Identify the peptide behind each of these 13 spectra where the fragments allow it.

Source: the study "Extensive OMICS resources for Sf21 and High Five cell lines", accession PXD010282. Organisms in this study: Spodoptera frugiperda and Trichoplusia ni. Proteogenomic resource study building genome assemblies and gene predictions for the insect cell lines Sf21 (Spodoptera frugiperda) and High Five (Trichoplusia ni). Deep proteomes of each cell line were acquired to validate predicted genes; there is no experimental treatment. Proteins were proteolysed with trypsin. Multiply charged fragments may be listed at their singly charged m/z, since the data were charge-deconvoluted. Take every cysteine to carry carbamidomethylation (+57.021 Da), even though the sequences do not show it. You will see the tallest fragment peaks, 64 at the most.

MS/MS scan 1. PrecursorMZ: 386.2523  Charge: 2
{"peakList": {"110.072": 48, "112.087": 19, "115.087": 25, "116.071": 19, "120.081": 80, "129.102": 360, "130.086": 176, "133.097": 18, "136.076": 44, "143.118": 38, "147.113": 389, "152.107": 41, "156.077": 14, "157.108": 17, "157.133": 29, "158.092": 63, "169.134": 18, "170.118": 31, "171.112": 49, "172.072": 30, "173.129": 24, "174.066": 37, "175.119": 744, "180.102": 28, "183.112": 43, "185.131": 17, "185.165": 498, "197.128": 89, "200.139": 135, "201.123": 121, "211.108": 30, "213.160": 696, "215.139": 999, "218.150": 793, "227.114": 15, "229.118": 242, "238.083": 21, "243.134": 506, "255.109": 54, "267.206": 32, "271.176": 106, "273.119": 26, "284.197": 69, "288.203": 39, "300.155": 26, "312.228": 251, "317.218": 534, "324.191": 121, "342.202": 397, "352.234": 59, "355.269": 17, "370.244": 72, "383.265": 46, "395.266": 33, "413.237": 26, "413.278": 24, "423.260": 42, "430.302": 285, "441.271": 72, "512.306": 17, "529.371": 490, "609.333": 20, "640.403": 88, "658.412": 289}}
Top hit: LEVLVAK - fairly confident, 95%
Fragment annotation: 147.11 [y1] | 218.15 [y2] | 317.22 [y3] | 430.30 [y4] | 529.37 [y5] | 658.41 [y6] | 243.13 [b2] | 342.20 [b3] | 129.10 [y1-H2O] | 130.09 [y1-NH3] | 200.14 [y2-H2O] | 201.12 [y2-NH3] | 413.28 [y4-NH3] | 640.40 [y6-H2O] | 324.19 [b3-H2O] | 215.14 [a2] | 143.12 [internal VA-CO] | 171.11 [internal VA] | 185.17 [internal VL-CO] | 211.11 [internal EV-H2O] | 213.16 [internal VL] | 229.12 [internal EV] | 284.20 [internal LVA] | 312.23 [internal VLV] | 383.27 [internal VLVA] | 441.27 [internal EVLV]

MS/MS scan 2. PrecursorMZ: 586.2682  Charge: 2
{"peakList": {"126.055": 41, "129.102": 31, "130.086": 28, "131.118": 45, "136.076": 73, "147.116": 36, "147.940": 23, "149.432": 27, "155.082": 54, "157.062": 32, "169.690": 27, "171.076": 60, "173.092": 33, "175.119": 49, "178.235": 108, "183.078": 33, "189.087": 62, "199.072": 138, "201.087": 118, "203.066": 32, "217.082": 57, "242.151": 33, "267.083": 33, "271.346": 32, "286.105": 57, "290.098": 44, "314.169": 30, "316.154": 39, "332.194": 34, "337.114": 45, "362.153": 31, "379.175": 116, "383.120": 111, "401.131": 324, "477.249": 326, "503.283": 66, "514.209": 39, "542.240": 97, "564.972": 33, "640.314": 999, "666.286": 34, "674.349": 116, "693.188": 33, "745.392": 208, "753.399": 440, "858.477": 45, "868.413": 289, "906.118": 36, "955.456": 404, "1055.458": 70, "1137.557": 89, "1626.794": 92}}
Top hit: no confident match

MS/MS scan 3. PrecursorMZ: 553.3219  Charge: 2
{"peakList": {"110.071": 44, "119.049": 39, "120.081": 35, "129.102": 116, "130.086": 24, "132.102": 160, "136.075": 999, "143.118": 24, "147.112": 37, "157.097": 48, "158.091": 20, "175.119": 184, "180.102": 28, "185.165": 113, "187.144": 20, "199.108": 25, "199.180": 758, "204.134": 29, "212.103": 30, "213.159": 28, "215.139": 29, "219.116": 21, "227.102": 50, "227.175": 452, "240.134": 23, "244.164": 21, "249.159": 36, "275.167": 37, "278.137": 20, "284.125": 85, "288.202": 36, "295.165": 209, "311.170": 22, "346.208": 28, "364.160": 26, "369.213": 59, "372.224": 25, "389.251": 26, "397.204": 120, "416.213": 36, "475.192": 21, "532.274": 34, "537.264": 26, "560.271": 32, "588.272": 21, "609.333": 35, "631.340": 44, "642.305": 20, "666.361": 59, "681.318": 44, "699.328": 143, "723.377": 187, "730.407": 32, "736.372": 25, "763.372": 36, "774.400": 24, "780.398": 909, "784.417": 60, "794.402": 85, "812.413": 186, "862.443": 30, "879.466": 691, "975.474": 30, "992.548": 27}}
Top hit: LLVRDFSQK - leaning, 65%
Fragment annotation: 147.11 [y1] | 275.17 [y2] | 780.40 [y6] | 879.47 [y7] | 992.55 [y8] | 227.18 [b2] | 129.10 [y1-H2O] | 130.09 [y1-NH3] | 763.37 [y6-NH3] | 862.44 [y7-NH3] | 199.18 [a2] | 185.17 [internal LV-CO] | 213.16 [internal LV] | 120.08 [immonium F]

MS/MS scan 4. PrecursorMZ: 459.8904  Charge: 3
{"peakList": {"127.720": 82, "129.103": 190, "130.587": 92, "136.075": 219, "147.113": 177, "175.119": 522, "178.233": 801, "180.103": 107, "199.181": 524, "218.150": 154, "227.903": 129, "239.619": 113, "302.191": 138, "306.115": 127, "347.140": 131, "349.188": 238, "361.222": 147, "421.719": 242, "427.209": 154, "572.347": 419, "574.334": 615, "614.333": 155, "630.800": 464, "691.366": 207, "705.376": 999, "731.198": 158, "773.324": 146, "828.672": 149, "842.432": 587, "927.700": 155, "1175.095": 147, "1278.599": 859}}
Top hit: VGSYEHMNVVSR - fairly confident, 95%
Fragment annotation: 175.12 [y1] | 361.22 [y3] | 574.33 [y5] | 705.38 [y6] | 842.43 [y7] | 421.72 [y7++] | 1278.60 [y11] | 630.80 [y11-H2O++] | 129.10 [a2] | 136.08 [immonium Y]

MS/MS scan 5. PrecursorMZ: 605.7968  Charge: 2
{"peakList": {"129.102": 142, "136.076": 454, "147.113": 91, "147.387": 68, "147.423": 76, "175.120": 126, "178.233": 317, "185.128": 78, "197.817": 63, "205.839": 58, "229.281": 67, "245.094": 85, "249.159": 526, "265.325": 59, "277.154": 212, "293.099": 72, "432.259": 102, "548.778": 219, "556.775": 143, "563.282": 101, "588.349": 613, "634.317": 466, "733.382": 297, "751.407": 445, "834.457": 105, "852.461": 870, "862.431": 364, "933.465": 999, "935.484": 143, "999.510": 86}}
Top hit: unassigned

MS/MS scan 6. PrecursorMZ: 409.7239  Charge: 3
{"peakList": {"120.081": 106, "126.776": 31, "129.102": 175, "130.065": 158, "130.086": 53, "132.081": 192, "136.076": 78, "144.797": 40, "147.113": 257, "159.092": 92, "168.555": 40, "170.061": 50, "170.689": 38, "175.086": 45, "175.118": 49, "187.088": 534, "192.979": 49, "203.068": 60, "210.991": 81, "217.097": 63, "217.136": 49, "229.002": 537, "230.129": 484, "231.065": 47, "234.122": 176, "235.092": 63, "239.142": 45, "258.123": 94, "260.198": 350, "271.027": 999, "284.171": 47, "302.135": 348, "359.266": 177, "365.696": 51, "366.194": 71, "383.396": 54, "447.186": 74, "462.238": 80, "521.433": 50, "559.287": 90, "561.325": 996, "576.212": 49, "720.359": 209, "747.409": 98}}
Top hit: no reliable match

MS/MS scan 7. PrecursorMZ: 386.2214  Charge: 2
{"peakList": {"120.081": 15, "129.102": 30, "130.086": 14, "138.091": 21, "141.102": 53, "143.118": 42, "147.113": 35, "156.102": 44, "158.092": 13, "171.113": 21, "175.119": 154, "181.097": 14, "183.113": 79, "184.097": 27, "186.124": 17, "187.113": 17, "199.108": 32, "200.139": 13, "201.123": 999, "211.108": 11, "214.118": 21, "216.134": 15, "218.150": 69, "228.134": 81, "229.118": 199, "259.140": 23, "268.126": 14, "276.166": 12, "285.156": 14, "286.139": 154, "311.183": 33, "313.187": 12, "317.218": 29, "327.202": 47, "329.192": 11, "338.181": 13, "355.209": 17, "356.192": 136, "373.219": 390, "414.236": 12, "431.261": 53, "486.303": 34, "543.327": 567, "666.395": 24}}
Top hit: DLGIPTR - leaning, 80%
Fragment annotation: 175.12 [y1] | 276.17 [y2] | 373.22 [y3] | 486.30 [y4] | 543.33 [y5] | 229.12 [b2] | 286.14 [b3] | 158.09 [y1-NH3] | 259.14 [y2-NH3] | 355.21 [y3-H2O] | 356.19 [y3-NH3] | 211.11 [b2-H2O] | 268.13 [b3-H2O] | 201.12 [a2] | 143.12 [internal LG-CO] | 171.11 [internal LG] | 181.10 [internal PT-H2O] | 199.11 [internal PT]

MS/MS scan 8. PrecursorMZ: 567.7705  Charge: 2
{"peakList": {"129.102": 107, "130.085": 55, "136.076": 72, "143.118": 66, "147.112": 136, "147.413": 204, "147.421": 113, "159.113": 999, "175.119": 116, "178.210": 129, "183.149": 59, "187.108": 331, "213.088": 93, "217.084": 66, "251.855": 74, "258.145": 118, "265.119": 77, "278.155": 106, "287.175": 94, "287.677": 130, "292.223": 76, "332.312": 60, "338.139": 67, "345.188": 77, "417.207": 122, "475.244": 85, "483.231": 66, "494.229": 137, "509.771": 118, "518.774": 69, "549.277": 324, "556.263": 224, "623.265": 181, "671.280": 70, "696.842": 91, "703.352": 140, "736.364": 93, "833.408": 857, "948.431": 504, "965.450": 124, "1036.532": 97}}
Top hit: SVDPLETDMK - confident, 99%
Fragment annotation: 147.11 [y1] | 278.16 [y2] | 494.23 [y4] | 623.27 [y5] | 736.36 [y6] | 833.41 [y7] | 417.21 [y7++] | 948.43 [y8] | 187.11 [b2] | 129.10 [y1-H2O] | 130.09 [y1-NH3] | 159.11 [a2] | 213.09 [internal DP] | 217.08 [internal TD] | 556.26 [internal PLETD]

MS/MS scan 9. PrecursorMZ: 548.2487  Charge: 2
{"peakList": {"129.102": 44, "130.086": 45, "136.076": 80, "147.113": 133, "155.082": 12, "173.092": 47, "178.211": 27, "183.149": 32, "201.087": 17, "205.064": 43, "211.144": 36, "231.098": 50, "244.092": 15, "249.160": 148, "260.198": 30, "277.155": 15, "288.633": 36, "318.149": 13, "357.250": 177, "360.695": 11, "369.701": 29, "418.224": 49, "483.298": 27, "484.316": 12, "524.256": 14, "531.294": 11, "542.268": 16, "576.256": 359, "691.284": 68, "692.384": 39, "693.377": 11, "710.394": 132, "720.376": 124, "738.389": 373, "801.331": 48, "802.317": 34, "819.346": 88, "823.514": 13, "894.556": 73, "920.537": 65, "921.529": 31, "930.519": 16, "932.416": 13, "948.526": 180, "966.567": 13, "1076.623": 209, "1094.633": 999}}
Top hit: YLQDPGSCR - fairly confident, 85%
Fragment annotation: 576.26 [y5] | 288.63 [y5++] | 691.28 [y6] | 819.35 [y7] | 277.16 [b2] | 231.10 [y4-H2O++] | 801.33 [y7-H2O] | 802.32 [y7-NH3] | 249.16 [a2] | 136.08 [immonium Y]

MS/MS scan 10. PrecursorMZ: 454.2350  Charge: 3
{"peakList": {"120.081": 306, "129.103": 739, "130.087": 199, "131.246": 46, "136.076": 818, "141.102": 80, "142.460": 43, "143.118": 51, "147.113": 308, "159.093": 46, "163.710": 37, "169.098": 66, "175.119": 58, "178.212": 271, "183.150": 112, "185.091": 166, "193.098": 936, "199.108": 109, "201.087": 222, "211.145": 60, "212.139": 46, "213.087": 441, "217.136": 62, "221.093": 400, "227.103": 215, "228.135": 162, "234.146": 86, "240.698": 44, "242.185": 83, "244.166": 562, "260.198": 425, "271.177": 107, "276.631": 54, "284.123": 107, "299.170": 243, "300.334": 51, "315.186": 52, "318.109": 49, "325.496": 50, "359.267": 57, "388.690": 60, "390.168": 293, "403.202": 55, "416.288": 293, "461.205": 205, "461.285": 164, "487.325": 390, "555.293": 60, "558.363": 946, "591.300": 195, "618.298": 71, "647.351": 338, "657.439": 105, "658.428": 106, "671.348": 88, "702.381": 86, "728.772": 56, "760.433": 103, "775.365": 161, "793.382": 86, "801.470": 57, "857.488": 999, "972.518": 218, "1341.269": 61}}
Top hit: GYAPDPIADWKK - confident, 99%
Fragment annotation: 147.11 [y1] | 461.29 [y3] | 647.35 [y5] | 760.43 [y6] | 857.49 [y7] | 972.52 [y8] | 221.09 [b2] | 129.10 [y1-H2O] | 130.09 [y1-NH3] | 193.10 [a2] | 284.12 [internal APD] | 136.08 [immonium Y] | 159.09 [immonium W]

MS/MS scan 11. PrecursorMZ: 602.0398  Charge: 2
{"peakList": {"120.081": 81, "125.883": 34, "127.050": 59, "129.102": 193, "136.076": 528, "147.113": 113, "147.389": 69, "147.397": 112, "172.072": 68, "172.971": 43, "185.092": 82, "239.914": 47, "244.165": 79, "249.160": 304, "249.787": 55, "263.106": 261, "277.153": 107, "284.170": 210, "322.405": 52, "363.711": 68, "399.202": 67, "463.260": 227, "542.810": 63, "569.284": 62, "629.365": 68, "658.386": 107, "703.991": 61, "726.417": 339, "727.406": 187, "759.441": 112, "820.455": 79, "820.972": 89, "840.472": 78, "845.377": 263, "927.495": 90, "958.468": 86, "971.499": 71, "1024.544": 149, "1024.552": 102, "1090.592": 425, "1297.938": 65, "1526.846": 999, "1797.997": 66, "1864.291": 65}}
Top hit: no confident match

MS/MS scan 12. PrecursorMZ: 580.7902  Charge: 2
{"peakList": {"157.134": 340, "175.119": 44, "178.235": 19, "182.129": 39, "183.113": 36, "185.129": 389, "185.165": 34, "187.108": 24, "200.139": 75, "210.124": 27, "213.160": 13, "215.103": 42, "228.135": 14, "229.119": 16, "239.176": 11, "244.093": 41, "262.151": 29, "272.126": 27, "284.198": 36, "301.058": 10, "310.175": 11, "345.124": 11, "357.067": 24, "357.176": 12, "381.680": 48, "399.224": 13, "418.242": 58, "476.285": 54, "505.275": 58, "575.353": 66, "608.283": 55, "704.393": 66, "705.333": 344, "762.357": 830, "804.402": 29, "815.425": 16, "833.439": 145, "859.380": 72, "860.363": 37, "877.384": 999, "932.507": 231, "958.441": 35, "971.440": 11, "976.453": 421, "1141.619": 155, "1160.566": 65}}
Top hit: no peptide assigned

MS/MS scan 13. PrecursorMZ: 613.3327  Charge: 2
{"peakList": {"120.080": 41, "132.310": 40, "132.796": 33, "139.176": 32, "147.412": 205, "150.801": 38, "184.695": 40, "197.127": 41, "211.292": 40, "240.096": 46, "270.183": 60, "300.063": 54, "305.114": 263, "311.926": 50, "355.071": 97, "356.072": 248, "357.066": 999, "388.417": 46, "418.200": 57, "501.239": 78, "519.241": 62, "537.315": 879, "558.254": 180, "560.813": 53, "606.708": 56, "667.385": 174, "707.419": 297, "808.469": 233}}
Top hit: not identified